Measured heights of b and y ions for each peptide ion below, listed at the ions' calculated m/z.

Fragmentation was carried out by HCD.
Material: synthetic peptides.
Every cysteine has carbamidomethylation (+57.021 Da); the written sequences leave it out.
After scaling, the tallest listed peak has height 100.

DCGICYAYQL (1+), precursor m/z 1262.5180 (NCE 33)
260.1605 | 17% (y2)
276.0649 | 36% (b2)
333.0863 | 100% (b3)
423.2238 | 12% (y3)
446.1704 | 50% (b4)
606.2010 | 26% (b5)
769.2643 | 17% (b6)
817.3549 | 5% (y6)
840.3015 | 30% (b7)

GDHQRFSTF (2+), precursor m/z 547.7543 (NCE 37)
166.0863 | 62% (y1)
173.0557 | 5% (b2)
267.1339 | 28% (y2)
297.6408 | 26% (b5^2+)
310.1146 | 29% (b3)
371.1750 | 18% (b6^2+)
414.6910 | 26% (b7^2+)
438.1732 | 10% (b4)
461.7301 | 47% (y7^2+)
465.2148 | 12% (b8^2+)
594.2743 | 21% (b5)
657.3355 | 43% (y5)
741.3427 | 8% (b6)
785.3940 | 100% (y6)
828.3748 | 12% (b7)
922.4530 | 16% (y7)
929.4224 | 5% (b8)

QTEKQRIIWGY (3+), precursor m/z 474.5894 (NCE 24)
182.0812 | 81% (y1)
230.1135 | 3% (b2)
239.1026 | 47% (y2)
359.1561 | 1% (b3)
386.2090 | 2% (b6^2+)
425.1819 | 11% (y3)
442.7511 | 5% (b7^2+)
468.2585 | 2% (y7^2+)
499.2931 | 19% (b8^2+)
532.3060 | 1% (y8^2+)
592.3328 | 30% (b9^2+)
596.8273 | 4% (y9^2+)
620.8435 | 100% (b10^2+)
647.3511 | 8% (y10^2+)
997.5789 | 2% (b8)

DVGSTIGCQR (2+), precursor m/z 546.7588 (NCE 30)
175.1190 | 7% (y1)
215.1026 | 37% (b2)
272.1241 | 15% (b3)
303.1775 | 4% (y2)
317.1605 | 3% (y5^2+)
359.1561 | 5% (b4)
367.6843 | 3% (y6^2+)
460.2038 | 2% (b5)
463.2082 | 8% (y3)
520.2296 | 79% (y4)
573.2878 | 1% (b6)
633.3137 | 35% (y5)
734.3614 | 36% (y6)
821.3934 | 17% (y7)
878.4149 | 100% (y8)

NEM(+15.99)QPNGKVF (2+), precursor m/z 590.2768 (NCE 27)
166.0863 | 35% (y1)
244.0928 | 27% (b2)
265.1547 | 29% (y2)
331.1870 | 1% (y6^2+)
391.1282 | 31% (b3)
393.2496 | 4% (y3)
450.2711 | 11% (y4)
458.2031 | 12% (b8^2+)
468.7340 | 11% (y8^2+)
507.7373 | 25% (b9^2+)
519.1868 | 38% (b4)
533.2553 | 4% (y9^2+)
616.2396 | 2% (b5)
661.3668 | 100% (y6)
730.2825 | 7% (b6)
787.3040 | 9% (b7)
789.4254 | 10% (y7)
915.3989 | 20% (b8)
936.4608 | 28% (y8)
1014.4673 | 12% (b9)

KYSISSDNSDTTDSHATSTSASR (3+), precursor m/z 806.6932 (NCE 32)
175.1190 | 14% (y1)
262.1510 | 5% (y2)
292.1656 | 24% (b2)
333.1881 | 4% (y3)
379.1976 | 9% (b3)
420.2201 | 14% (y4)
459.2254 | 24% (y9^2+)
492.2816 | 11% (b4)
502.7414 | 31% (y10^2+)
521.2678 | 14% (y5)
560.2549 | 9% (y11^2+)
579.3137 | 8% (b5)
608.2998 | 36% (y6)
610.7787 | 9% (y12^2+)
661.3026 | 26% (y13^2+)
709.3475 | 88% (y7)
718.8160 | 7% (y14^2+)
780.3846 | 100% (y8)
781.3727 | 46% (b7)
819.3535 | 25% (y16^2+)
819.8475 | 26% (b15^2+)
855.3661 | 10% (b16^2+)
876.8670 | 11% (y17^2+)
895.4156 | 4% (b8)
905.8900 | 5% (b17^2+)
917.4435 | 26% (y9)
920.3830 | 21% (y18^2+)
963.8990 | 62% (y19^2+)
1004.4756 | 27% (y10)
1020.4410 | 13% (y20^2+)
1063.9570 | 34% (y21^2+)
1097.4746 | 11% (b10)
1119.5026 | 18% (y11)
1145.4888 | 17% (y22^2+)
1220.5502 | 12% (y12)
1321.5979 | 14% (y13)
1414.5968 | 7% (b13)
1436.6248 | 9% (y14)
1501.6289 | 12% (b14)